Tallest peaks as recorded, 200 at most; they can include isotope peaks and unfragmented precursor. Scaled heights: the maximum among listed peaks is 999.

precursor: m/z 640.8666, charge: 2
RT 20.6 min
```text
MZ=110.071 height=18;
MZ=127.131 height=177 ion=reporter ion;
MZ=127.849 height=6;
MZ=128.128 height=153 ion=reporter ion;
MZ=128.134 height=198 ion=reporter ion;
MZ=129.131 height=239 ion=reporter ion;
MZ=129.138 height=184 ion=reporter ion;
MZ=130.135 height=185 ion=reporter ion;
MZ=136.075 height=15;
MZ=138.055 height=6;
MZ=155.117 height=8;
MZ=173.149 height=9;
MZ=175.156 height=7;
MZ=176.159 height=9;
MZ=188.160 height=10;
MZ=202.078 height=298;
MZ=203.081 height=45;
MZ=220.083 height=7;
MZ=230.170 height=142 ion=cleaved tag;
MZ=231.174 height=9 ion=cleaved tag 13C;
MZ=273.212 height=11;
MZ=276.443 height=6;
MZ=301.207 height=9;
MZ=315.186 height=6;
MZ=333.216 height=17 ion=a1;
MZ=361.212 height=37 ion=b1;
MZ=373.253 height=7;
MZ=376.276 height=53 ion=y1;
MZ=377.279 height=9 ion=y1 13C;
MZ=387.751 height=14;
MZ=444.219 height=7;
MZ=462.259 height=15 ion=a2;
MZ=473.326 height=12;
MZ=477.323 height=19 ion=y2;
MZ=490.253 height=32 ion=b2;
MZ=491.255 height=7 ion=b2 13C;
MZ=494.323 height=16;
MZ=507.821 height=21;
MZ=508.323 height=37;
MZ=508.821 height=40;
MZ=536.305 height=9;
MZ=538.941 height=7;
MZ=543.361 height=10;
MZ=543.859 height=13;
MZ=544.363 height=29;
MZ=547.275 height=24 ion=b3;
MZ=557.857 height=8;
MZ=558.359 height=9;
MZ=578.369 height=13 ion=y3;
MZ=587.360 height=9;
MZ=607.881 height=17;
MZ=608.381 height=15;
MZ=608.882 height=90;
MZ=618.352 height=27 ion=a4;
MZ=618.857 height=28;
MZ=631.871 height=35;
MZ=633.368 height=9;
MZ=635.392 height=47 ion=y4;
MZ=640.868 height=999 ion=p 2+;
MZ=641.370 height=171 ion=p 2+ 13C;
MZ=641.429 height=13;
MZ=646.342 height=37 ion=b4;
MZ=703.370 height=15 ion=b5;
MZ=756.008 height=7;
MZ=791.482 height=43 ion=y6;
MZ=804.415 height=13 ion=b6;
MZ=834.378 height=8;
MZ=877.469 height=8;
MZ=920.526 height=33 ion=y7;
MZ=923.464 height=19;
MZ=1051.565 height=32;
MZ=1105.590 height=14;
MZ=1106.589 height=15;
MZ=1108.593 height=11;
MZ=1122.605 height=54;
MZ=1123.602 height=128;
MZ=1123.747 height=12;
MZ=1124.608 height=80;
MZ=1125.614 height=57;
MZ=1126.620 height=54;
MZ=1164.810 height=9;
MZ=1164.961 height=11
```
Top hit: (+229.16)-MEGVGTTK(+229.16)
Estimated probability: 99%
Also possible: n/a
PTMs: a TMT 6/10/11-plex tag on the N-terminus and a TMT 6/10/11-plex tag on K8; Elemental formula: C49[13C]8H99N11[15N]2O17S; Precursor error: -2.0 ppm; Cleavages seen: 7 of 7; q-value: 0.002; Order taken from the database: none

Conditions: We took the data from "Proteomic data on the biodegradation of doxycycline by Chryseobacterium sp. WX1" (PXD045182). The sample analysed here came from Chryseobacterium sp. P567. Conditions of this sample: strain: WX1; material: cells; time: 24 h; medium: doxycycline degradation medium. The protease used was trypsin. Tandem mass spectra were obtained on Orbitrap Exploris 480 by means of HCD fragmentation.